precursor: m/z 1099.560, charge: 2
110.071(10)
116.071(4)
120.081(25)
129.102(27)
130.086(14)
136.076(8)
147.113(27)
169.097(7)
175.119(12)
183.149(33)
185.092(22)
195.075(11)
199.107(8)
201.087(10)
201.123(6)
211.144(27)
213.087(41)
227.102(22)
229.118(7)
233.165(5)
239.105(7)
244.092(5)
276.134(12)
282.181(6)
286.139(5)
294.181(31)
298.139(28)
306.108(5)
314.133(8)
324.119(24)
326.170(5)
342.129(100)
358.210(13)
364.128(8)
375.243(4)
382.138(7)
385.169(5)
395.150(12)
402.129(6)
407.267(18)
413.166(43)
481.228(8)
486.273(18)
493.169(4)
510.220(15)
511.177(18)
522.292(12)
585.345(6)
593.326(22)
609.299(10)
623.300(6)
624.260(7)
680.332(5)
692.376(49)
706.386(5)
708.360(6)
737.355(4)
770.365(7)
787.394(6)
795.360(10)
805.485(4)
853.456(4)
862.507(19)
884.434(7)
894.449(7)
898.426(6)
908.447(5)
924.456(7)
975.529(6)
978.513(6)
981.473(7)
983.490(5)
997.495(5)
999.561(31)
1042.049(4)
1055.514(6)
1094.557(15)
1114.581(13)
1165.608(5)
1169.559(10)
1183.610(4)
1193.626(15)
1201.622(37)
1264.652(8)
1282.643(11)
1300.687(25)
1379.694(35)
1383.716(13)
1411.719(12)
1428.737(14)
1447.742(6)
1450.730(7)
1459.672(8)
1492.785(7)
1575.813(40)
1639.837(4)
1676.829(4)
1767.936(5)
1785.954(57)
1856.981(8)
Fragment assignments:
ion	m/z
y(1) +K	147.113
y(2) +F	294.181
y(3) +L	407.267
y(4) +D	522.292
y(5) +A	593.326
y(7) +LV	805.485
y(8) +G	862.507
y(9) +H	999.561
y(10) +D	1114.581
y(11) +S	1201.622
y(12) +V	1300.687
y(13) +Q	1428.737
y(14) +F	1575.813
y(16) +PI	1785.954
y(17) +A	1856.981
y(19)++ +PE	1042.049
b(2) +DP	213.087
b(3) +E	342.129
b(4) +A	413.166
b(5) +P	510.220
b(6) +I	623.300
b(7) +F	770.365
b(8) +Q	898.426
b(9) +V	997.495
b(16)	1676.829
y(1)-H2O	129.102
y(1)-NH3	130.086
y(11)-H2O	1183.610
y(13)-NH3	1411.719
y(16)-H2O	1767.936
b(2)-H2O	195.075
b(3)-H2O	324.119
b(4)-H2O	395.150
a(2)	185.092
a(3)	314.133
a(4)	385.169
internal AP	169.097
internal PI-CO	183.149
internal PE-CO	199.107
internal EA	201.087
internal DL-CO	201.123
internal PI	211.144
internal PE	227.102
internal DL	229.118
internal FQ	276.134
internal API	282.181
internal VAD	286.139
internal PEA	298.139
internal PIF	358.210
internal PIFQ	486.273
Imm-H	110.071
Imm-F	120.081
Proposed peptide: DPEAPIFQVSDHGLVADLFK, probability 0.99
PTMs: none; Elemental formula: C101H152N24O31; Calculated monoisotopic mass: 2197.1055 Da; Explained intensity: 70%; Cleavages seen: 18 of 19; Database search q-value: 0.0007; Precursor neutral mass: 2197.105 Da; Residues the ladder does not order: L14-V15

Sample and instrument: Organisms in this study: Spodoptera frugiperda and Trichoplusia ni. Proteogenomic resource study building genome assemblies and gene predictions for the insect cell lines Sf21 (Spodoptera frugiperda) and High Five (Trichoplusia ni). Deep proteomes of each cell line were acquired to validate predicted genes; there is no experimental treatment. Sample details: strain: Sf21; material: cells; extract: tryptic peptides, high pH reversed-phase prefractionated; method: MaxQuant Andromeda peak list, HCD FTMS. For digestion, trypsin was used. Note that fragments of known charge are reported as if singly charged.